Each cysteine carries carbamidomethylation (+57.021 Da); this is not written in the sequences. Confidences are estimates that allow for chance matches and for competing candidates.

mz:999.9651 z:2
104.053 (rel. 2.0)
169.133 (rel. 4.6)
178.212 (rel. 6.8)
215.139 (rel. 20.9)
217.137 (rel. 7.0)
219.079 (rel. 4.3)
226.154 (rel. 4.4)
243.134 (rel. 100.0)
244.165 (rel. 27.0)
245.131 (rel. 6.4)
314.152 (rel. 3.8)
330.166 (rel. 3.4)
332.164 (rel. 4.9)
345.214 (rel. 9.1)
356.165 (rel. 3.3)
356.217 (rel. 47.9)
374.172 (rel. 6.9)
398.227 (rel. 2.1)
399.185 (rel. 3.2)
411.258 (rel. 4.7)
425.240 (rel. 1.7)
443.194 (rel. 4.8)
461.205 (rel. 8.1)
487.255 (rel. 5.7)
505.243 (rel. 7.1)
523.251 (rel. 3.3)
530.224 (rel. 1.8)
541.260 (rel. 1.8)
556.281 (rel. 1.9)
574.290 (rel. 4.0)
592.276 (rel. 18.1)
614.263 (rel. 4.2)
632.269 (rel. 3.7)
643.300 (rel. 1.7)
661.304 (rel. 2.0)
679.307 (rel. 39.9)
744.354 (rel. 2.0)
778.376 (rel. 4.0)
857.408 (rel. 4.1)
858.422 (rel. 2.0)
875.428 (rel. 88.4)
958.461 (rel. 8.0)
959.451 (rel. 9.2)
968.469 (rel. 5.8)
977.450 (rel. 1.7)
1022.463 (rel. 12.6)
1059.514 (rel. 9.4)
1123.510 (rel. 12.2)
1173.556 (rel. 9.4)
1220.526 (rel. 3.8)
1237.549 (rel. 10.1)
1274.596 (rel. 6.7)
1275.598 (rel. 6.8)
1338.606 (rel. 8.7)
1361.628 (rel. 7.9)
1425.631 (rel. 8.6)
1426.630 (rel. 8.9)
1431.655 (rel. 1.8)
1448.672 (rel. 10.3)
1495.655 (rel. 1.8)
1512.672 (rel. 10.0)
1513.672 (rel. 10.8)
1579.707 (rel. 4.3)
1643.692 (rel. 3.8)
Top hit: IEIMSSTNTM[+15.9949]PVSSCTPK (0.99)
PTMs: oxidation on M10
Elemental formula: C81H139N21O31S3
Calculated mass: 1997.9108 Da
Precursor mass error: +2.4 ppm
Bonds covered: 15 of 17
Observed mass: 1997.916 Da
Order not fixed by the main ion series: I1-E2, P17-K18
What each peak is:
  243.134 b2
  875.428 y8
  356.217 b3
  679.307 y6
  244.165 y2
  215.139 a2
  592.276 y5
  1022.463 y9
  1123.510 y10
  1513.672 y14 isotope
  1448.672 y14-CH4SO
  1237.549 y11
  1512.672 y14
  1173.556 y11-CH4SO
  1059.514 y10-CH4SO
  959.451 b9-H2O
  345.214 y3
  1426.630 y13 isotope
  1338.606 y12
  1425.631 y13
  461.205 internal EIMS
  958.461 y9-CH4SO
  1361.628 y13-CH4SO
  505.243 y4
  217.137 internal IM-CO
  374.172 internal EIM
  1275.598 y12-CH4SO isotope
  1274.596 y12-CH4SO
  245.131 internal IM
  487.255 b4
  332.164 internal IMS
  226.154 y2-H2O
  219.079 internal MS
  1579.707 y15-CH4SO
  778.376 y7
  574.290 b5
  1220.526 y11-NH3
  314.152 internal IMS-H2O
  1643.692 y15
  632.269 internal PVSSCT
  356.165 internal EIM-H2O
  744.354 b7-H2O
  104.053 Imm-M
  556.281 b5-H2O

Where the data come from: Synthetic tryptic peptides representing human proteins were made in pools of about 1,000 peptides and measured by LC-MS/MS. Runs differ by peptide pool and by fragmentation method (HCD, CID, ETD, EThCD), to build a spectral library for deep-learning spectrum prediction. Spectra from Orbitrap Fusion ETD, fragmentation method HCD. No biological sample was used; the peptides were synthesised.